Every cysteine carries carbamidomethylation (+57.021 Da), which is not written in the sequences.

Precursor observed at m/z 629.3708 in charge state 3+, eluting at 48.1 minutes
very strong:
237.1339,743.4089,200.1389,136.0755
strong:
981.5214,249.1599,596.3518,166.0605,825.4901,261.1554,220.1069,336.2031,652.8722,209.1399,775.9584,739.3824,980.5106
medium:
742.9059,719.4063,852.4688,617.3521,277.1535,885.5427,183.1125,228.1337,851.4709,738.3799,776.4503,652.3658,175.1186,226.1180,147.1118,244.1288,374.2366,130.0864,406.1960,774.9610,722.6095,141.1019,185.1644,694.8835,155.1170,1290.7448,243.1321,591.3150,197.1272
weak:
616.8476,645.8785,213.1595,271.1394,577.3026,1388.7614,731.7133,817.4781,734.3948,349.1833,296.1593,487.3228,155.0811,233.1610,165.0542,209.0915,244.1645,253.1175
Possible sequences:
1) VHVIFNYKGKNVLINK (very high, 99%)
Elemental formula: C89H144N24O21 | Error: -1.7 ppm | Explained intensity: 39% | Bond coverage: 9 of 15 | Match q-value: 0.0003 | Source protein: Calreticulin (Calr, P14211) | Residues: 144-159 | Observed mass: 1885.091 Da | Order taken from the database: V1-H2, N6-K8, G9-V12
Annotated peaks: {"y1 +K": 147.1118, "y2 +N": 261.1554, "y3 +I": 374.2366, "y4 +L": 487.3228, "y4^2": 244.1645, "y8": 885.5427, "y11 +NYK": 1290.7448, "y11^2": 645.8785, "y12^2 +F": 719.4063, "y13^2 +I": 775.9584, "y14^2 +V": 825.4901, "b2 +VH": 237.1339, "b3 +V": 336.2031, "b5 +IF": 596.3518, "y1-NH3": 130.0864, "y2-NH3": 244.1288, "a2": 209.1399, "internal-YKG": 349.1833, "imm Y": 136.0755}

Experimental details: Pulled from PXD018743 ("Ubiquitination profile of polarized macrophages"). The biological material was derived from Mus musculus. Experimental condition: material: macrophages; treatment: interleukin-4; extract: K-ε-GG ubiquitin remnant peptide enrichment. The digesting enzyme was trypsin. Spectra were recorded on Q Exactive using HCD fragmentation.